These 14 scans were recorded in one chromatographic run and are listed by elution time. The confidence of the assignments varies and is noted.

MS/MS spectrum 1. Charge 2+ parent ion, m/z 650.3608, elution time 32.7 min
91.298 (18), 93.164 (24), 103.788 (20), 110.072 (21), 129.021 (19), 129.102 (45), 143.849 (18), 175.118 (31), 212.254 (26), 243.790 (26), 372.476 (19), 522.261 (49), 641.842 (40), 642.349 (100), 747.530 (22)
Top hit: not identified

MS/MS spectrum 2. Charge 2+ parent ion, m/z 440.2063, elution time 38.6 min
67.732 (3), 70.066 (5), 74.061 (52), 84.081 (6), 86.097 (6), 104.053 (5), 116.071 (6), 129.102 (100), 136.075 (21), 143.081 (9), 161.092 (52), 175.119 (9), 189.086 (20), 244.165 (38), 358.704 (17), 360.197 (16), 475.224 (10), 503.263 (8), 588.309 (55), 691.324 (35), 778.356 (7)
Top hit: TSGMMQPK
Chance of being right: 90%
Intensity explained: 69%
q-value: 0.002
Organism: Pseudomonas putida
Fragment annotation: 70.066 Imm-P; 74.061 a1; 84.081 Imm-K-NH3; 104.053 Imm-M; 129.102 y1-H2O; 161.092 a2; 189.086 b2; 244.165 y2; 503.263 y4; 691.324 y6; 778.356 y7

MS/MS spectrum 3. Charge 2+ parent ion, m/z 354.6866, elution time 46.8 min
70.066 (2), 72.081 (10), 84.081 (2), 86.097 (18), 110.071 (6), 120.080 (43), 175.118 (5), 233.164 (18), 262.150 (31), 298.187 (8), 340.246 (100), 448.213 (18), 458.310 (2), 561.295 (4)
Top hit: FAAGTNK
Chance of being right: 45%
Other candidates: none of these, 55%
Fragment annotation: 84.081 Imm-K-NH3; 120.080 Imm-F; 262.150 a3; 448.213 b5; 561.295 y6

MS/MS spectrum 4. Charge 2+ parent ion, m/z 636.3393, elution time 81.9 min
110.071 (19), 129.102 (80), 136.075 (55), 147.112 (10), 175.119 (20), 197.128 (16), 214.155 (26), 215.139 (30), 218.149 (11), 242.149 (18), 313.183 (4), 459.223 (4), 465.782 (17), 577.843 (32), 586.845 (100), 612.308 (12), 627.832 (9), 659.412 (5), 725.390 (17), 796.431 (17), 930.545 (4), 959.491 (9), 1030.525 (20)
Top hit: LGAADLAIWDAR
Chance of being right: 70%
Other candidates: none of these, 30%
Fragment annotation: 175.119 y1; 214.155 a3; 242.149 b3; 313.183 b4; 627.832 parent-NH3++; 959.491 y8; 1030.525 y9

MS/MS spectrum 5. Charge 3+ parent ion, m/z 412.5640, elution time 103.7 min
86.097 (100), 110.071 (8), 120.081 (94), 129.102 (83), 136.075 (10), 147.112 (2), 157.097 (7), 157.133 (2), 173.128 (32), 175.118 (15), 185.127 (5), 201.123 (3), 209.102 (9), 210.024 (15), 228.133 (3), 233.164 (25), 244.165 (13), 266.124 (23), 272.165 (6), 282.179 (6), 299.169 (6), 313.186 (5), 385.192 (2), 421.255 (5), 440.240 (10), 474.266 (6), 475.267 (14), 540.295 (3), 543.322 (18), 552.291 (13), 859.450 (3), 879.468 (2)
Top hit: LSRQAHALDPK
Chance of being right: 45%
Other candidates: none of these, 55%
Fragment annotation: 86.097 Imm-L/I; 110.071 Imm-H; 129.102 y1-H2O; 147.112 y1; 173.128 a2; 201.123 b2; 228.133 y4-NH3++; 244.165 y2; 272.165 y5++; 440.240 y8++; 543.322 y5; 879.468 y8

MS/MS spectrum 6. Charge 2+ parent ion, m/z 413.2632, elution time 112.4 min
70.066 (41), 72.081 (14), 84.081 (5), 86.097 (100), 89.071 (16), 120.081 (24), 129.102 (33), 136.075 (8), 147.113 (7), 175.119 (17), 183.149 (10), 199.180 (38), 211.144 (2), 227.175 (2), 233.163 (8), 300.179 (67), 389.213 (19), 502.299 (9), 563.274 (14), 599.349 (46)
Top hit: LIPLVDR
Chance of being right: 75%
Other candidates: none of these, 25%
Fragment annotation: 70.066 Imm-P; 72.081 Imm-V; 86.097 Imm-L/I; 175.119 y1; 183.149 internal IP-CO; 199.180 a2; 211.144 internal IP; 227.175 b2; 300.179 y5++; 389.213 y3; 502.299 y4; 599.349 y5

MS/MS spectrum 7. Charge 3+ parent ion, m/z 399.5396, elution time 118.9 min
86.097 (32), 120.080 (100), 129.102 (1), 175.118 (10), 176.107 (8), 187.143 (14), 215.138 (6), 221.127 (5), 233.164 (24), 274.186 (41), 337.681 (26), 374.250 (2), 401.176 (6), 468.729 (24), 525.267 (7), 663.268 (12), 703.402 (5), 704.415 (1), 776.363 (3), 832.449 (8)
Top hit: FIFDERDVR
Chance of being right: 45%
Other candidates: FLFDERDVR, 45%
I/L variants: identical fragment masses.
Fragment annotation under the best match: 86.097 Imm-L/I; 120.080 Imm-F; 175.118 y1; 233.164 a2; 274.186 y2; 337.681 y5++; 401.176 internal DER; 468.729 y7++; 525.267 y8++

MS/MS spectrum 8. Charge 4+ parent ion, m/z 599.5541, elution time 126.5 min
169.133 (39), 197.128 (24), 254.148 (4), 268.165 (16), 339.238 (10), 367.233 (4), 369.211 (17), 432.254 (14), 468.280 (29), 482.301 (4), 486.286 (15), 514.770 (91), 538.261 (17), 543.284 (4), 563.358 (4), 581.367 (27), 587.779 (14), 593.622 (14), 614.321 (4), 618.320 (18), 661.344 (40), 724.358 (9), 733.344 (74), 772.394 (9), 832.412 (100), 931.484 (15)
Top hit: no reliable match

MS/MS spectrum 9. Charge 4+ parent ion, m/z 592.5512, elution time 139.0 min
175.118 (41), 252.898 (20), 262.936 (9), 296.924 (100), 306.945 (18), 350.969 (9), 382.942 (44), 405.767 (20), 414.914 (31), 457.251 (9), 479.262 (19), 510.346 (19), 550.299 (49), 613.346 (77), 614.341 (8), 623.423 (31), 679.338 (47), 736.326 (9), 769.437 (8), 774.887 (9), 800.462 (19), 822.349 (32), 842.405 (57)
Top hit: no reliable match

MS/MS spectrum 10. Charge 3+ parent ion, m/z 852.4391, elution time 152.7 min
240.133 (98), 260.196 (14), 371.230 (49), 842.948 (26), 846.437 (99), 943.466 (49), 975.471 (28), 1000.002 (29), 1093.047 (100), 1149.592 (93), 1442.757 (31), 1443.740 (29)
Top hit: EKLGELFAEAVQHKGDASQAALDK
Chance of being right: 60%
Other candidates: none of these, 40%
Fragment annotation: 240.133 b2-H2O; 371.230 b3; 846.437 parent-H2O+++; 943.466 y18++; 975.471 y10; 1000.002 y19++; 1093.047 y21++; 1149.592 y22++

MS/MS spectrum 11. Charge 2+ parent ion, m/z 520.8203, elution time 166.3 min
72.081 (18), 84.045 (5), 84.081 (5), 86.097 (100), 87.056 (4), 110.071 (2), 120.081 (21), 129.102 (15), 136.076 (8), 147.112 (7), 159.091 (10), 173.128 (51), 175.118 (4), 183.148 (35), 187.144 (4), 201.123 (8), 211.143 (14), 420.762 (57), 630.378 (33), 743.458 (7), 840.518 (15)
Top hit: SLPILEQLK
Chance of being right: 85%
Other candidates: none of these, 15%
Intensity explained: 83%
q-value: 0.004
Fragment annotation: 84.045 Imm-E-H2O; 84.081 Imm-K-NH3; 86.097 Imm-L/I; 129.102 y1-H2O; 147.112 y1; 173.128 a2; 183.148 internal LP-CO; 201.123 b2; 211.143 internal LP; 420.762 y7++; 630.378 y5; 743.458 y6; 840.518 y7

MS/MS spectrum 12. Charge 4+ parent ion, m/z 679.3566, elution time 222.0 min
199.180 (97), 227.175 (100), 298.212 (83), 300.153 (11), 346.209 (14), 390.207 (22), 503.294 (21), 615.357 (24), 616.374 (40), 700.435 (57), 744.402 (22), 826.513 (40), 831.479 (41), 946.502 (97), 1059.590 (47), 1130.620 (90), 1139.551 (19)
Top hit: none found
Part of the spectrum fits: LLALDMGALIAGAK/2 at m/z 678.90, with 227.175 b2; 298.212 b3; 346.209 y4; 700.435 y8; 831.479 y9; 946.502 y10; 1059.590 y11; 1130.620 y12

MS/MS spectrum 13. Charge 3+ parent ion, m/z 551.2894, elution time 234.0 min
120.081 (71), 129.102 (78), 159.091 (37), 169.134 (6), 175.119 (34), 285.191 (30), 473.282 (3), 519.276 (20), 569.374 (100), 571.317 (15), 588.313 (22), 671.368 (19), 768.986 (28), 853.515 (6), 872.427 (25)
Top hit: not identified

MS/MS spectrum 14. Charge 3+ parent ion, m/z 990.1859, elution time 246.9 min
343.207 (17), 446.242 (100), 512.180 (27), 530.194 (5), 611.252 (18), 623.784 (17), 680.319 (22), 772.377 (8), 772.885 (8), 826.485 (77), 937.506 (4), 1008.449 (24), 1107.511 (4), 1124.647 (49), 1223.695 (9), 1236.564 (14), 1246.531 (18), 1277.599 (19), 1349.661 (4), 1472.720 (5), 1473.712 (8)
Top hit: unassigned

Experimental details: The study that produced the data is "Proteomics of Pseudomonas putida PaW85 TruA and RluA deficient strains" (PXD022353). The sample comes from Pseudomonas putida KT2440. The sample: strain: PaW85 (KT2440 isogenic); material: whole cells; genotype: rluA deletion; medium: M9 glucose + casamino acids; time: mid-log phase. Digestion: trypsin. MS used: LTQ Orbitrap XL.